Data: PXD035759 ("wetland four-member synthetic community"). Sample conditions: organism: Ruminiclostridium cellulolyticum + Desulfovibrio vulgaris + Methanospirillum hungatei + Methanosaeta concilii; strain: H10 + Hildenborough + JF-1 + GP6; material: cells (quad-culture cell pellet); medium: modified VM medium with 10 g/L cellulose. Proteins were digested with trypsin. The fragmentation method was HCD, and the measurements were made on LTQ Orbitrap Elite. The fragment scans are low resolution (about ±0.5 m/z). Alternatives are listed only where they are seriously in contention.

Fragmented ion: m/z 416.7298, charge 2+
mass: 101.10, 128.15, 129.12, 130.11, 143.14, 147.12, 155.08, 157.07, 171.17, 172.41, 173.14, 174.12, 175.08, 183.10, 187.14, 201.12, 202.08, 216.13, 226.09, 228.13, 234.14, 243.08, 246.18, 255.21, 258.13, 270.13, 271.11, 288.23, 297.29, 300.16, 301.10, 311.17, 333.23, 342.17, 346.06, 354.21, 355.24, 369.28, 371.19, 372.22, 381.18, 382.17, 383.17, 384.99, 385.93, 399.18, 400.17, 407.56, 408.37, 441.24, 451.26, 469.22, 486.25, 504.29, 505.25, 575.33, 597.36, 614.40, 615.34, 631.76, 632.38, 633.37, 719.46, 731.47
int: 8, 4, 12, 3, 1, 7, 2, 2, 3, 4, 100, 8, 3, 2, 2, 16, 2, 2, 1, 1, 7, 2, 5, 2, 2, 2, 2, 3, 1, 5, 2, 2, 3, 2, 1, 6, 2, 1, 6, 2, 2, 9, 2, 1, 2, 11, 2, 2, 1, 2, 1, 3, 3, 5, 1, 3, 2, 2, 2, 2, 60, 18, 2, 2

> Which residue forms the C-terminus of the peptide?
K = lysine.

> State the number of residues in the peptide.
Residue count: 9.

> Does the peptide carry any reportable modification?
The answer is no.

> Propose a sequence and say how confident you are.
* TVGAGNVSK (confidence 0.99)

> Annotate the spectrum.
129.12 y1-H2O | 147.12 y1 | 173.14 a2 | 201.12 b2 | 234.14 y2 | 288.23 y6 2+ | 311.17 b4-H2O | 333.23 y3 | 486.25 y5-H2O | 504.29 y5 | 505.25 y5 13C | 575.33 y6 | 615.34 y7-NH3 | 632.38 y7 | 633.37 y7 13C | 731.47 y8

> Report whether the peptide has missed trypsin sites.
No missed sites.

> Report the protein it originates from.
Elongation factor Tu (tuf, B8I5N8, Ruminiclostridium cellulolyticum), residues 389 to 397.